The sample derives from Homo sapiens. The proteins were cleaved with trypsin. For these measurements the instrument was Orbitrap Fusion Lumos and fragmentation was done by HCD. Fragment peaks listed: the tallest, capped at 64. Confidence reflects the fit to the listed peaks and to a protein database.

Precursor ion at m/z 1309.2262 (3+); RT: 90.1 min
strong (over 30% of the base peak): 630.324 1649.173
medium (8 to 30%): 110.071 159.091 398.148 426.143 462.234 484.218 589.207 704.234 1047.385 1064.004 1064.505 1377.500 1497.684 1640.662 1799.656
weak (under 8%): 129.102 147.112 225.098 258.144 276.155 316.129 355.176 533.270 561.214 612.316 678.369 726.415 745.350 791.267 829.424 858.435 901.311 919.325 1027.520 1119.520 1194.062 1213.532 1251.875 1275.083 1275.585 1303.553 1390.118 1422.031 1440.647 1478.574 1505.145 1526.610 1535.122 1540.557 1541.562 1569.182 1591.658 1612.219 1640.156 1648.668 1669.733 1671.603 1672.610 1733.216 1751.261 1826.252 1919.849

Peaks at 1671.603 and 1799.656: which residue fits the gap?
The residue mass of glutamine (Q) is 128.059, which matches the gap of 128.053.

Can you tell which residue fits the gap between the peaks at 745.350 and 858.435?
Between the peaks lies a gap of 113.085, matching leucine or isoleucine (L/I), for which the residue mass is 113.084.

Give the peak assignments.
y1 +K: 147.112
y2 +E: 276.155
y3 +W: 462.234
y4 +A: 533.270
y5 +P: 630.324
y6 +D: 745.350
y7 +L: 858.435
y11++: 678.369
y17++: 1064.004
y20++ +YMQ: 1275.083
b3 +[+42.0106]-MDH: 426.143
b4 +Y: 589.207
b5 +D: 704.234
b6 +S: 791.267
b7 +Q: 919.325
b8 +Q: 1047.385
b11 +TND: 1377.500
b12 +Y: 1540.557
b13 +M: 1671.603
b14 +Q: 1799.656
b26++: 1648.668
y1-H2O: 129.102
y2-H2O: 258.144
y5-H2O: 612.316
y18-NH3++: 1119.520
b7-H2O: 901.311
b26-NH3++: 1640.156
a3: 398.148
a4: 561.214
parent-NH3+++: 1303.553
int WE: 316.129
int PAW: 355.176
int PAWE: 484.218
Imm-H: 110.071
Imm-W: 159.091
y17++ iso1: 1064.505
y20++ iso1: 1275.585
b12 iso1: 1541.562
b26-NH3++ iso1: 1640.662
b13 iso1: 1672.610

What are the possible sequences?
[+42.0106]-MDHYDSQQTNDYMQPEEDWDRDLLLDPAWEK (prob. 0.99)

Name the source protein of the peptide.
Alpha-actinin-1 (ACTN1, P12814), residues 1 to 31.